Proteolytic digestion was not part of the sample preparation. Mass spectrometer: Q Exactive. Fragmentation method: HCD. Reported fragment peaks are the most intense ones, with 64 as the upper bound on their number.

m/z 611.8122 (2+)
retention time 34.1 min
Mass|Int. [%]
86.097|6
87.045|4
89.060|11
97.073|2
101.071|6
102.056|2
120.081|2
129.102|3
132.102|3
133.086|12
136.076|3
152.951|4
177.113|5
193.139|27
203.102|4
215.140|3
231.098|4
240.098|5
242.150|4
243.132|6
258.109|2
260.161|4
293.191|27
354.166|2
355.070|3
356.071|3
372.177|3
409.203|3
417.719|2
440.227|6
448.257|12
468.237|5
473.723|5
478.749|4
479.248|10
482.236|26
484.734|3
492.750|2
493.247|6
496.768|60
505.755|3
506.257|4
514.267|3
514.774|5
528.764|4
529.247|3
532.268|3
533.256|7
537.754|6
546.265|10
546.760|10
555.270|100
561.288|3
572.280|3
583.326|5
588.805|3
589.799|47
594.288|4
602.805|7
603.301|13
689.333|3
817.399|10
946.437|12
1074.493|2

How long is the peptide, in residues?
Its length is 9 residues.

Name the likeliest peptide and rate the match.
TERRYQEQL
Confidence in the match: firm, 98%
Other contenders: -

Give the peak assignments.
496.768 -> y7++ | 482.236 -> b7++ | 603.301 -> p-NH3++ | 946.437 -> b7-NH3 | 817.399 -> b6-NH3 | 546.265 -> b8++ | 602.805 -> p-H2O++ | 537.754 -> b8-NH3++ | 86.097 -> Imm-L/I | 243.132 -> y2-NH3 | 101.071 -> Imm-Q | 473.723 -> b7-NH3++ | 242.150 -> y2-H2O | 260.161 -> y2 | 203.102 -> a2 | 231.098 -> b2 | 132.102 -> y1 | 136.076 -> Imm-Y | 561.288 -> y8++ | 689.333 -> b5-NH3 | 409.203 -> b6-NH3++ | 372.177 -> y3-NH3 | 417.719 -> b6++ | 1074.493 -> b8-NH3 | 102.056 -> Imm-E

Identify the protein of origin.
Rho guanine nucleotide exchange factor 39 (ARHGEF39, Q8N4T4), residues 33 to 41.

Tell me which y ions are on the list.
y1, y2, y7 and y8.